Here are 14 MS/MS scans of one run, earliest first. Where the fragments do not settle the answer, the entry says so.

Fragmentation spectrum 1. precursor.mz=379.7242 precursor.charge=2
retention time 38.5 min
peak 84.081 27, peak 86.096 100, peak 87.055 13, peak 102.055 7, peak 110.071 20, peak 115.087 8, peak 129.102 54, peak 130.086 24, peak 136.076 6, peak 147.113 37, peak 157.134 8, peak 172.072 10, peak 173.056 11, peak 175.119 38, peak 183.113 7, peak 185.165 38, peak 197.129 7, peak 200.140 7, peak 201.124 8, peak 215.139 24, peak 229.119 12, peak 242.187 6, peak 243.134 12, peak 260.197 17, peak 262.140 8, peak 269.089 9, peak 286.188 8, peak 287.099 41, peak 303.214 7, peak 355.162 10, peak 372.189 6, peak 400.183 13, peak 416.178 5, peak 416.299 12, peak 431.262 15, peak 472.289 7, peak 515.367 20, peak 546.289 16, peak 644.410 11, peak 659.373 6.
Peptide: VLDGNIK, 95%
Marked peaks: {"immonium K-NH3": 84.081, "immonium L/I": 86.096, "immonium N": 87.055, "y1-H2O": 129.102, "y1-NH3": 130.086, "y1": 147.113, "a2": 185.165, "y2-H2O": 242.187, "y2": 260.197, "internal DGN": 287.099, "internal LDGN": 400.183, "y4": 431.262, "y5": 546.289, "y6": 659.373}

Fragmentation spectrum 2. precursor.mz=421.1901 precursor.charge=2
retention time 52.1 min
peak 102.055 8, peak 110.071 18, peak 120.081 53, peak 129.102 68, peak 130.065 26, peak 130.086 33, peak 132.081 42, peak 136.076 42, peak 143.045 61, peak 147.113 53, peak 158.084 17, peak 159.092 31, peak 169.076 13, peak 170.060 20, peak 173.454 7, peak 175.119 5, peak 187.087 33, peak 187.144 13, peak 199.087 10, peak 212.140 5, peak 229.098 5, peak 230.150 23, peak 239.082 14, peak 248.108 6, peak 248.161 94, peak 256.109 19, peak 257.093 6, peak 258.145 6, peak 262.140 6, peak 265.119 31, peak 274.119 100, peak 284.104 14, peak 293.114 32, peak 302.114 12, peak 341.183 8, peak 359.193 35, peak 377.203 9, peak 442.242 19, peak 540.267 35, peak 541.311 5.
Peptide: not identified

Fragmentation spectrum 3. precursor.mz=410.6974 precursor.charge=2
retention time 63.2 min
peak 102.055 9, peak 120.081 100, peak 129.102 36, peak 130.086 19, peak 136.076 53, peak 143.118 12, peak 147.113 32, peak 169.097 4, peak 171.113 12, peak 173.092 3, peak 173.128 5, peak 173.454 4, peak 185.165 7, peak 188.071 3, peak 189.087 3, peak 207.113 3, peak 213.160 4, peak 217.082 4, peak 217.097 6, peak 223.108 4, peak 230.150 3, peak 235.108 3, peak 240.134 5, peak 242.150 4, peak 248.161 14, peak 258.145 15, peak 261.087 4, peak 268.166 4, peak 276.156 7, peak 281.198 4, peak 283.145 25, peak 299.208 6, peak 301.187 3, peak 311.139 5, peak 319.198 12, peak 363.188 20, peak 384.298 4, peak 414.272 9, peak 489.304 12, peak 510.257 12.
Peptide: not identified

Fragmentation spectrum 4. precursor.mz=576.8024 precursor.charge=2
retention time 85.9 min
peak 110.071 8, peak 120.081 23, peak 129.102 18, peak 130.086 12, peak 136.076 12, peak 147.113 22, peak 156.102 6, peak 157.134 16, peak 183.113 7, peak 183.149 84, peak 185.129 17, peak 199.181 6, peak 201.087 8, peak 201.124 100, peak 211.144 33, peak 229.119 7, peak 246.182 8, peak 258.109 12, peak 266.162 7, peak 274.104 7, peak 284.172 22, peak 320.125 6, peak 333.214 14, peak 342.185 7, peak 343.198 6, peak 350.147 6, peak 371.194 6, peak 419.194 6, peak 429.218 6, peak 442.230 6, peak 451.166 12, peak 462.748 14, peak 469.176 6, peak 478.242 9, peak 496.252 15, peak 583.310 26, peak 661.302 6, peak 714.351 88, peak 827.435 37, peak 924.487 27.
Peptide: DIPIMSYSVK, 99%
Marked peaks: {"y1-H2O": 129.102, "y1-NH3": 130.086, "immonium Y": 136.076, "y1": 147.113, "internal IP-CO": 183.149, "a2": 201.124, "internal IP": 211.144, "b2": 229.119, "y2": 246.182, "y3": 333.214, "internal PIM": 342.185, "internal PIMS": 429.218, "y8^2": 462.748, "internal MSYS": 469.176, "y5": 583.310, "y6": 714.351, "y7": 827.435, "y8": 924.487}

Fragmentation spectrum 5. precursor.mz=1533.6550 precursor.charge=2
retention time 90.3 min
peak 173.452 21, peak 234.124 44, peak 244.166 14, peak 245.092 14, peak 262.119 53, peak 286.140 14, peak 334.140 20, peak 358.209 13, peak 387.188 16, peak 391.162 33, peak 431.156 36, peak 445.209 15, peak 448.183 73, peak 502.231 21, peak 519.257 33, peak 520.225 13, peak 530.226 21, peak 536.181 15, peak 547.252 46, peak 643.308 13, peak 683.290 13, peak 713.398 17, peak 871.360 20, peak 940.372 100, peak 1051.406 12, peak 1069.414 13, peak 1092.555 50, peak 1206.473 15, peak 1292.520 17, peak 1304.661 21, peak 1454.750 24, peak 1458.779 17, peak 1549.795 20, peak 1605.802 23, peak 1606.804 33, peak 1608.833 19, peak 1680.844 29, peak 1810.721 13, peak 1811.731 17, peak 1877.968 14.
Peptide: unidentified
Seems to contain ions of: NFEGVITTYTEPENYTHEPC(+57.02)YDEEK (2+, m/z 1533.15): b2 262.119, b3 391.162, b4 448.183, y4 520.225, b5 547.252, y5 683.290, y7 940.372, y8 1069.414, y9 1206.473, y14 1810.721

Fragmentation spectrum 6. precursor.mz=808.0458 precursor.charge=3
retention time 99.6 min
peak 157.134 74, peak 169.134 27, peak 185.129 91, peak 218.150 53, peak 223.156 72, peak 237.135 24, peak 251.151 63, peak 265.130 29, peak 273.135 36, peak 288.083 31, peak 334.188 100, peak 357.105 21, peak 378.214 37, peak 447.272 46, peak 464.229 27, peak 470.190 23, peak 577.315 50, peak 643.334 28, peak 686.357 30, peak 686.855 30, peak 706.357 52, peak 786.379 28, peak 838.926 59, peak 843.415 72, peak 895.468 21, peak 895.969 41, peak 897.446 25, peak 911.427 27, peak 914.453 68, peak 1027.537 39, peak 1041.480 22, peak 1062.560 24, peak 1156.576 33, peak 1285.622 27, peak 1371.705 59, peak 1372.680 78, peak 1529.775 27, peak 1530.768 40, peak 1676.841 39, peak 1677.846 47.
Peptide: none found

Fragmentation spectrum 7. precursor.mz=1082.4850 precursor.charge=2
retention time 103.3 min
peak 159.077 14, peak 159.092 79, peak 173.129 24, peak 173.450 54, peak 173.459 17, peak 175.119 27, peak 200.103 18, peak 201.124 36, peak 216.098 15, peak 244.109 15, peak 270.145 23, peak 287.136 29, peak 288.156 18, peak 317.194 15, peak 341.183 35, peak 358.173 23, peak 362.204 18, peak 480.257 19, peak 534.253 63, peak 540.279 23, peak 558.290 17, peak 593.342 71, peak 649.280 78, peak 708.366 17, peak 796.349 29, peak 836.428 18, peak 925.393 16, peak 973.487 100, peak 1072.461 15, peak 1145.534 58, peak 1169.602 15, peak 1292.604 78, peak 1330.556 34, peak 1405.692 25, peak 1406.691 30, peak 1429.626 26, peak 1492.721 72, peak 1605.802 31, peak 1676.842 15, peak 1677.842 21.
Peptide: no reliable match

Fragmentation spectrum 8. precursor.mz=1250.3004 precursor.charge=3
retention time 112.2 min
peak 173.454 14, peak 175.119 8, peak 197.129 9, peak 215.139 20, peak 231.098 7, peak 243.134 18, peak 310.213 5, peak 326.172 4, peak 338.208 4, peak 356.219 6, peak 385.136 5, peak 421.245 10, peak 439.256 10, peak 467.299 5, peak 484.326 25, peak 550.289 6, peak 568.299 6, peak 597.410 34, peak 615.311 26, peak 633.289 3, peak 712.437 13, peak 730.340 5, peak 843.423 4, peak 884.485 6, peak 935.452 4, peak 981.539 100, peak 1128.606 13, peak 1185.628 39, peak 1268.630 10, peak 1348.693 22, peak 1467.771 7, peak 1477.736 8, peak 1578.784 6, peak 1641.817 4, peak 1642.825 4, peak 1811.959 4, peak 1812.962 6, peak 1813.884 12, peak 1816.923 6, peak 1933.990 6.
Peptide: no peptide assigned

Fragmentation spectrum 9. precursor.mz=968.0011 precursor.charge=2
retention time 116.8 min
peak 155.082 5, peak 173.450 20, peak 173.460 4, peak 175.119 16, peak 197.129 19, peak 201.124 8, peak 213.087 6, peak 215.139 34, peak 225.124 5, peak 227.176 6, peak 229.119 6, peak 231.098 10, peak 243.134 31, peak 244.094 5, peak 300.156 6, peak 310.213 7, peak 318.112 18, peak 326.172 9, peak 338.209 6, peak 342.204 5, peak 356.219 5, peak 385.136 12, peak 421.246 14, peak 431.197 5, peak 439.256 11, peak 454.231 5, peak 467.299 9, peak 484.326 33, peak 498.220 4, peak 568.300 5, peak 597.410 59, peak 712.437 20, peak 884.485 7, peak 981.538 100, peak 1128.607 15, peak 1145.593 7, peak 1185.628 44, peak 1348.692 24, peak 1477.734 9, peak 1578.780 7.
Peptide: no confident match

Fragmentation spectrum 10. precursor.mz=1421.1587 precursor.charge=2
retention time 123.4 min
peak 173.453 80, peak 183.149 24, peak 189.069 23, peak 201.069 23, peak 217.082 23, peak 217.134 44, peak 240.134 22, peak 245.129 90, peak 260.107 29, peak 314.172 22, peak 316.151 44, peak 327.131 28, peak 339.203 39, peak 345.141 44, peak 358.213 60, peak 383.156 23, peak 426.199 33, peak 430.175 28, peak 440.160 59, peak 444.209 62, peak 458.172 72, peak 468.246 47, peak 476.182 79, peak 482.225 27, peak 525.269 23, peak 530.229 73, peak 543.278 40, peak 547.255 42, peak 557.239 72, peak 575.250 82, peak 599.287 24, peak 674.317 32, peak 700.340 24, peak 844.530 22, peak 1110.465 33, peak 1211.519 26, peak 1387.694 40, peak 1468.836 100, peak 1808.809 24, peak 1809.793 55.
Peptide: no confident match

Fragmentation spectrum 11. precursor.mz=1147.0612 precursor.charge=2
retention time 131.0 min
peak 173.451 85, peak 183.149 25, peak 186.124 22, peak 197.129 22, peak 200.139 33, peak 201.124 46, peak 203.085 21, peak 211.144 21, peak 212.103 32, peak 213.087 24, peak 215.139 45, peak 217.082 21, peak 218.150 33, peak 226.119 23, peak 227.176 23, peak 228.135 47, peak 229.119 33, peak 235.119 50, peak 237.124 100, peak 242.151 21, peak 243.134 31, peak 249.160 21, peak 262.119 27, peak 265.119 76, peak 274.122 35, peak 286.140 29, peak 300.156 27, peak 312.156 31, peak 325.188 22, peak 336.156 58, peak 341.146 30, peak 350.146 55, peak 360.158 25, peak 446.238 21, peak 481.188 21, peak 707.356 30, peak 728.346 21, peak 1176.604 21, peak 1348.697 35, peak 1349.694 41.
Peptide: none found

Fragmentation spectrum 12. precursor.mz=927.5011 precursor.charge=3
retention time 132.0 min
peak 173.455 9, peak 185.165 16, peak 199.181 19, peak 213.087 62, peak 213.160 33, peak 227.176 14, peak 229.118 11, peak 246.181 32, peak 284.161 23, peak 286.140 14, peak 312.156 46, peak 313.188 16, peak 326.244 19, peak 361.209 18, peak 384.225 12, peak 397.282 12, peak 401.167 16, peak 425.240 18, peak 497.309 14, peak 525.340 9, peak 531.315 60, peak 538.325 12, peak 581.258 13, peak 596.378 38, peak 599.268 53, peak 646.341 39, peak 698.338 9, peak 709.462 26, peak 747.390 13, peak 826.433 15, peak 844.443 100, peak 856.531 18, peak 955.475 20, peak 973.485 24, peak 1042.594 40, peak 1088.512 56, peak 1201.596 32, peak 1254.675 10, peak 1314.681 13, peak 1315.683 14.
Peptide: unknown

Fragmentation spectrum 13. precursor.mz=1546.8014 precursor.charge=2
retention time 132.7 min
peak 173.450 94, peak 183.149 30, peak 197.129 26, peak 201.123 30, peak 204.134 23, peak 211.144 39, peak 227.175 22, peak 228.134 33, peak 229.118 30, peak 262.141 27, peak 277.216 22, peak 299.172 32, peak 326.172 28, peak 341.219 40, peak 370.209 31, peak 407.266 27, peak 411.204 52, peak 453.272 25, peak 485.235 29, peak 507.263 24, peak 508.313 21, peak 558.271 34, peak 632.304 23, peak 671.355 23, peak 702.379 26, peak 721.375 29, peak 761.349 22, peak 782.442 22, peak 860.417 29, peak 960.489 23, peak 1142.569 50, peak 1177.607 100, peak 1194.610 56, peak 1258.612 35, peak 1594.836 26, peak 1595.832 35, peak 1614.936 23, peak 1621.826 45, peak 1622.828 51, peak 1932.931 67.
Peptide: no peptide assigned

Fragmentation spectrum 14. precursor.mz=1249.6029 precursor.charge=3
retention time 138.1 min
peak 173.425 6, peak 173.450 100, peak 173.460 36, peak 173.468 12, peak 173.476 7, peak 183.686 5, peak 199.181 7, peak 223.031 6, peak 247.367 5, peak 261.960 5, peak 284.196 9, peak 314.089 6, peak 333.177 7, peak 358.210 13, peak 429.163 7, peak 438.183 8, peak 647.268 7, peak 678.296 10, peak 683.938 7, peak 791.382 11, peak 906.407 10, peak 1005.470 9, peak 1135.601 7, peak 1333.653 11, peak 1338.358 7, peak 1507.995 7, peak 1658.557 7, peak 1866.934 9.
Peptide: none found

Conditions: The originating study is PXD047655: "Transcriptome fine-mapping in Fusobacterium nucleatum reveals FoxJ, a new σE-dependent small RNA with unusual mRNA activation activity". The analysed material came from Fusobacterium nucleatum subsp. nucleatum ATCC 23726. Sample details: strain: ATCC 23726; material: cells; genome: NZ_CP028109.1. Proteins were cut into peptides with trypsin. Setup: Orbitrap Fusion, HCD.